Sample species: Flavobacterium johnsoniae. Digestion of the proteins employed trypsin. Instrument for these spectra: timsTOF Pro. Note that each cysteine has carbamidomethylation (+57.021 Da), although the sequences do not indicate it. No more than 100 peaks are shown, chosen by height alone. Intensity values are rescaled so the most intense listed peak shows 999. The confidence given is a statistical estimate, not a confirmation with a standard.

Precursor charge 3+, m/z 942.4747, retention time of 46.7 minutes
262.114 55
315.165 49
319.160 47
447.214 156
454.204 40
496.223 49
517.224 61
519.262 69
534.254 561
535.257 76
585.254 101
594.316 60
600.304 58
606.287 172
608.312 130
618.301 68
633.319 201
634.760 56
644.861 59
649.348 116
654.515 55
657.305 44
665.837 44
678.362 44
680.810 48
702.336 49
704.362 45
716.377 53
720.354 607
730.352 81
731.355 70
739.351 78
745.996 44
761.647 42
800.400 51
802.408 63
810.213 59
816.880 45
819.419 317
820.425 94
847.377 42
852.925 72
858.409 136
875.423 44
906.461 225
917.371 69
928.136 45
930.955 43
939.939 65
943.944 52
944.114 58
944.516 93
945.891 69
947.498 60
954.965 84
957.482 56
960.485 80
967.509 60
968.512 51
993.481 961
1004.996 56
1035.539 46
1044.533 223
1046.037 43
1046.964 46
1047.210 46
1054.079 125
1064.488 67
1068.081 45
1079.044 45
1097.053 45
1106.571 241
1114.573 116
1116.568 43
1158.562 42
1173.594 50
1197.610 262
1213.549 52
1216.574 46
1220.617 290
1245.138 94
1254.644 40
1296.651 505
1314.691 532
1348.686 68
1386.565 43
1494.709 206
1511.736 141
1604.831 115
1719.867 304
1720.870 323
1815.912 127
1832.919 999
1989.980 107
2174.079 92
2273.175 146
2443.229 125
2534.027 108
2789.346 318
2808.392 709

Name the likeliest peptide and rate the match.
AVVIQHGDFFTVYQNLSSVSVSQGDK (very high)

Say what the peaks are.
1832.919 = b16+, 993.481 = y10+, 720.354 = y7+, 534.254 = y5+, 1314.691 = b12+, 1296.651 = b12-H2O+, 1720.870 = b15+ iso1, 819.419 = y8+, 1719.867 = b15+, 1220.617 = y12+, 1197.610 = b11-H2O+, 1106.571 = y11+, 906.461 = y9+, 1044.533 = b19-H2O++, 1494.709 = y14-NH3+, 633.319 = y6+, 447.214 = y4+, 1511.736 = y14+, 608.312 = b11++, 1815.912 = b16-NH3+, 1114.573 = b10+, 1989.980 = b18-NH3+, 1245.138 = b23-H2O++, 820.425 = y8+ iso1, 960.485 = b17++, 535.257 = y5+ iso1, 1348.686 = y13+, 802.408 = b8-H2O+, 517.224 = y5-NH3+, 967.509 = b9+, 1213.549 = y22-NH3++, 968.512 = b9+ iso1, 315.165 = NLS internal, 702.336 = y7-H2O+, 319.160 = y3+, 1097.053 = b20++, 665.837 = y13-H2O++

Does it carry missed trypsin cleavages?
No site was missed.

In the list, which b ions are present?
b9, b10, b11, b12, b15, b16, b17 and b20.

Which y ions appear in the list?
y3, y4, y5, y6, y7, y8, y9, y10, y11, y12, y13 and y14.

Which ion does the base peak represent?
m/z 1832.919 is identified as b16+, representing the first 16 residues (AVVIQHGDFFTVYQNL), charge 1+.